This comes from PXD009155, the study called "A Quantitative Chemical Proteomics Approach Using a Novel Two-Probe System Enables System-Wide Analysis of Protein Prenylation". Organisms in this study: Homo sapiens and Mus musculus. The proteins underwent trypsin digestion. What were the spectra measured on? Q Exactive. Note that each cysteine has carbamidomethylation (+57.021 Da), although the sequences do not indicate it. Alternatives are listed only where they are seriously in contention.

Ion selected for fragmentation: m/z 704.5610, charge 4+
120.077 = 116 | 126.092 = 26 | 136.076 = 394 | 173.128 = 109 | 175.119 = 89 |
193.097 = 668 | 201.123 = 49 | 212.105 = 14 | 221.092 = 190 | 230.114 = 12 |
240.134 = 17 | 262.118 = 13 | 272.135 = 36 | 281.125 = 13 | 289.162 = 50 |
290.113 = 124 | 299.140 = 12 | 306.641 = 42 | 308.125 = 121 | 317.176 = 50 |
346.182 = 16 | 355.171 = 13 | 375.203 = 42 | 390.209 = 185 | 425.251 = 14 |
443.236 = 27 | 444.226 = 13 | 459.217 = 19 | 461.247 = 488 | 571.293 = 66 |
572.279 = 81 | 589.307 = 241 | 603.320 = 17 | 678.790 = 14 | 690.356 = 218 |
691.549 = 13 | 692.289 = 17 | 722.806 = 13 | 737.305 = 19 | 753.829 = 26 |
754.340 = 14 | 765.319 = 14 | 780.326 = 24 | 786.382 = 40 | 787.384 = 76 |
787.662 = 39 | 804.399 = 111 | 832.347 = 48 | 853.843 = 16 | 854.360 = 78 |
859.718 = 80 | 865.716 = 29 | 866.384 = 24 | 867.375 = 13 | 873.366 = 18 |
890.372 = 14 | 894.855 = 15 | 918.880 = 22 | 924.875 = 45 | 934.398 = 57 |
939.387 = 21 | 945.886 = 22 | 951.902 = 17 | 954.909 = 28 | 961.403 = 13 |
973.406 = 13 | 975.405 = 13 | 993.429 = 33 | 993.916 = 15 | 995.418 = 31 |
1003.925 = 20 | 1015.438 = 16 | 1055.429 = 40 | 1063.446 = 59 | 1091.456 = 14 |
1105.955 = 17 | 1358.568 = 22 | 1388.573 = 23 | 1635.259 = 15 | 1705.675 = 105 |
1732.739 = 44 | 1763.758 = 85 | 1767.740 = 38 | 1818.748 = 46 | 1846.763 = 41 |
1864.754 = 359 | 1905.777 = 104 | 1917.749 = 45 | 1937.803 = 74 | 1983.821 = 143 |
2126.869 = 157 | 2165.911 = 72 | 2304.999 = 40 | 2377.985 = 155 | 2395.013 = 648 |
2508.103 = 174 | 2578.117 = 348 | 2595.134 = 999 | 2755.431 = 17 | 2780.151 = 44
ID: GYSLGNWVCAAKFES[+79.9663]NFNTQATNR - tentative, 60%; something else - tentative, 40%
Observed mass: 2814.215 Da
Identified fragments:
- y1, 175.119
- y2, 289.162
- y3, 390.209
- y4, 461.247
- y5, 589.307
- y6, 690.356
- y7, 804.399
- y20, 2395.013
- y21, 2508.103
- y22, 2595.134
- y22^3, 865.716
- b2, 221.092
- b3, 308.125
- b16, 1864.754
- b18^2, 1063.446
- y2-NH3, 272.135
- y4-H2O, 443.236
- y4-NH3, 444.226
- y5-H2O, 571.293
- y5-NH3, 572.279
- y7-H2O, 786.382
- y7-NH3, 787.384
- y16-NH3^2, 961.403
- y20-NH3, 2377.985
- y22-NH3, 2578.117
- b3-H2O, 290.113
- b10-NH3, 1091.456
- b15-H2O, 1732.739
- b16-H2O, 1846.763
- a2, 193.097
- internal SL-CO, 173.128
- internal SL, 201.123
- internal TQ-H2O, 212.105
- internal TQ, 230.114
- internal NF, 262.118
- imm Y, 136.076